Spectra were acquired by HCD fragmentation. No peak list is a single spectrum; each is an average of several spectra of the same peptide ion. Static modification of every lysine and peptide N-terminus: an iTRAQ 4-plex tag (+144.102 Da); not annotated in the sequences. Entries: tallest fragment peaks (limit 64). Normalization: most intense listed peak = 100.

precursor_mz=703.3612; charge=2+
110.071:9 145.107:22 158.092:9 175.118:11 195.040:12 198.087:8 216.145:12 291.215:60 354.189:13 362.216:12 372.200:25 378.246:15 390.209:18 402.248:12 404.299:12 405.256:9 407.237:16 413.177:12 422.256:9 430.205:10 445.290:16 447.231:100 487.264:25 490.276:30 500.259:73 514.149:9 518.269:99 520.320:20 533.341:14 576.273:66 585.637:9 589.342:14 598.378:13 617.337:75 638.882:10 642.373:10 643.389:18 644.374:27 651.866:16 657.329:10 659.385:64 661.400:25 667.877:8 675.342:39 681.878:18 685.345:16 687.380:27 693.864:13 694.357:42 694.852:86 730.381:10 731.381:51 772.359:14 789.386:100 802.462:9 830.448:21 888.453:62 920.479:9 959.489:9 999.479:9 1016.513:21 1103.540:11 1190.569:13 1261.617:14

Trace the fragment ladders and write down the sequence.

Charge 2+ and m/z 703.3612 put the neutral mass of the precursor at 1404.708 Da.

From a start of water plus a proton (19.018), the y ions read from the C-terminal end:
y1 175.118: +156.100 = R
y(n) 447.231: +272.113 = a gap of unknown composition
y(n) 576.273: +129.042 = E
y(n) 675.342: +99.069 = V
y(n) 789.386: +114.044 = N
y(n) 888.453: +99.067 = V
y(n) 1103.540: +215.087 = tentatively N + T, or Q + S, order unknown
y(n) 1190.569: +87.029 = S
Delta (MH+ - last y): 215.15 = A with the terminal +144.10

b series, N-terminal end first, starting from the mass of a proton (1.007):
b1 216.145: +215.138 = A with the terminal +144.10
b3 390.209: +174.064 = tentatively A + C, or S + S, order unknown
b4 518.269: +128.060 = Q
b5 617.337: +99.068 = V
b6 731.381: +114.044 = N
b7 830.448: +99.067 = V
b8 959.489: +129.041 = E
b9 1016.513: +57.024 = G
Delta mass, final b ion to full peptide (MH+ minus water): 371.19 = a gap of unknown composition

b 390.209 plus y 1103.540 differs from the neutral mass plus two protons by 87.03 = S
b 1016.513 plus y 175.118 differs from the neutral mass plus two protons by 215.09 = tentatively N + T, or Q + S, order unknown

That gives ASSQVNVEG[215.09]R; these steps do not settle the rest.

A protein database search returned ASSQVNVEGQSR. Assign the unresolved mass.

215.09: QS, 215.091 by calculation
Whole peptide: calculated 1404.708 Da, measured 1404.708.

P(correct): 0.99
Fragment assignments:
* 145.107 = tag ion
* 158.092 = y1-NH3
* 175.118 = y1
* 216.145 = b1
* 362.216 = a3
* 372.200 = b3-H2O
* 390.209 = b3
* 430.205 = y4-NH3
* 447.231 = y4
* 490.276 = a4
* 500.259 = b4-H2O
* 518.269 = b4
* 576.273 = y5
* 589.342 = a5
* 617.337 = b5
* 657.329 = y6-H2O
* 675.342 = y6
* 694.357 = parent-H2O 2+
* 694.852 = parent-NH3 2+
* 731.381 = b6
* 772.359 = y7-NH3
* 789.386 = y7
* 802.462 = a7
* 830.448 = b7
* 888.453 = y8
* 959.489 = b8
* 999.479 = b9-NH3
* 1016.513 = b9
* 1103.540 = y10
* 1190.569 = y11